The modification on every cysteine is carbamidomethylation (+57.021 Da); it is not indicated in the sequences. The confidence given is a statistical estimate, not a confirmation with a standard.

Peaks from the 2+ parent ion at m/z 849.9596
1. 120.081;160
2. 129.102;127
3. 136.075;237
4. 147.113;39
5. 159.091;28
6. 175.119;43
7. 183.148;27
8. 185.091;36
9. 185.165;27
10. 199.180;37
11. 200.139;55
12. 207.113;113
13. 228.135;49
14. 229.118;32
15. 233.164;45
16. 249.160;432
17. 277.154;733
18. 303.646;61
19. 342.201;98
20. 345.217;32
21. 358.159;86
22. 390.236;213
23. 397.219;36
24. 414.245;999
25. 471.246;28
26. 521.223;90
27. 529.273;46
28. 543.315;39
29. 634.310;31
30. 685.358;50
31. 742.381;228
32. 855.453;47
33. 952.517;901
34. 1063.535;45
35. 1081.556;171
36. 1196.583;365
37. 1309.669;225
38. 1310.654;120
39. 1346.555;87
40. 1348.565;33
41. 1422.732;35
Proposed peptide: LYILDEPIGGVDPAAR (0.99)
Modifications: none | Elemental formula: C77H123N19O24 | Calculated mass: 1697.8988 Da | Error: +3.4 ppm | Intensity explained: 81% | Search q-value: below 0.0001 | Taxon: Streptococcus mutans | Observed mass: 1697.905 Da | Order not shown by the fragments: L1-Y2, G10-V11, P13-A15
Explained peaks:
ion	m/z
y1 +R	175.119
y4 +PAA	414.245
y5 +D	529.273
y7 +GV	685.358
y8 +G	742.381
y9 +I	855.453
y10 +P	952.517
y11 +E	1081.556
y12 +D	1196.583
y13 +L	1309.669
y14 +I	1422.732
b2 +LY	277.154
b3 +I	390.236
y4-NH3	397.219
y11-H2O	1063.535
a2	249.160
internal IGG	228.135
internal LD	229.118
internal ILD	342.201
internal LDE	358.159
internal ILDE	471.246
imm. Y	136.075

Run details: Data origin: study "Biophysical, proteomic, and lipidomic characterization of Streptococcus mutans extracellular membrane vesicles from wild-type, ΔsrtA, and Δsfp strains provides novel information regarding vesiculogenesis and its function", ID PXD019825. Organism: Streptococcus mutans serotype C. Sample conditions: material: cytoplasmic membrane; medium: Terleckyj defined medium; genotype: sfp deletion. Digest: trypsin. The mass spectrometer used for acquisition was Q Exactive HF.